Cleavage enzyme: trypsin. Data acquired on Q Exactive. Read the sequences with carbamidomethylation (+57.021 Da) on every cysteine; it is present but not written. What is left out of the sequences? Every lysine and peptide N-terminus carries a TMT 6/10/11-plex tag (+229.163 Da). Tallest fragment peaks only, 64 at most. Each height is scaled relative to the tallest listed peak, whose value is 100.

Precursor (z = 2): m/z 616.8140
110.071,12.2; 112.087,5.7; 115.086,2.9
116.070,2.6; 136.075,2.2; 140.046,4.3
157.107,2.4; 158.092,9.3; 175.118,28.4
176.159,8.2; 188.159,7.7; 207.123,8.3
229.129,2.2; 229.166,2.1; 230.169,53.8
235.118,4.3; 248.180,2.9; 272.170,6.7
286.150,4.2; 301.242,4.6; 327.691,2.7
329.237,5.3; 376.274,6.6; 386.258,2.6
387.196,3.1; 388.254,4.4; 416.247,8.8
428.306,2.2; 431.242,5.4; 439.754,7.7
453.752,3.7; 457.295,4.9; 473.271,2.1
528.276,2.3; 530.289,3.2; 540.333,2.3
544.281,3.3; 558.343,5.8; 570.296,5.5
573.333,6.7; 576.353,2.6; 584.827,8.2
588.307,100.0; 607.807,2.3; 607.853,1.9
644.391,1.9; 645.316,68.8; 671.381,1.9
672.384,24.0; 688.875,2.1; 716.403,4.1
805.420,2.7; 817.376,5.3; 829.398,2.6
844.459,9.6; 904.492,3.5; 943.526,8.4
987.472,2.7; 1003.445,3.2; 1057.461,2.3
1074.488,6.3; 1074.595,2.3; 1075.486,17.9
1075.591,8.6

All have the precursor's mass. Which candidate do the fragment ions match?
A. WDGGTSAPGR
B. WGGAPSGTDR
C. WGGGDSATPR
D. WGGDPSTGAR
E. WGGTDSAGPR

Candidate D.

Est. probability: 99%
Explained peaks:
- 112.087: immonium R-NH3
- 157.107: y1-H2O
- 158.092: y1-NH3
- 175.118: y1
- 229.129: y2-NH3
- 230.169: intact tag
- 286.150: y3-NH3
- 387.196: y4-NH3
- 388.254: a1
- 416.247: b1
- 473.271: b2
- 530.289: b3
- 570.296: y6-H2O
- 588.307: y6
- 607.807: precursor-H2O(2+)
- 645.316: b4
- 817.376: y9
- 829.398: b6
- 987.472: b8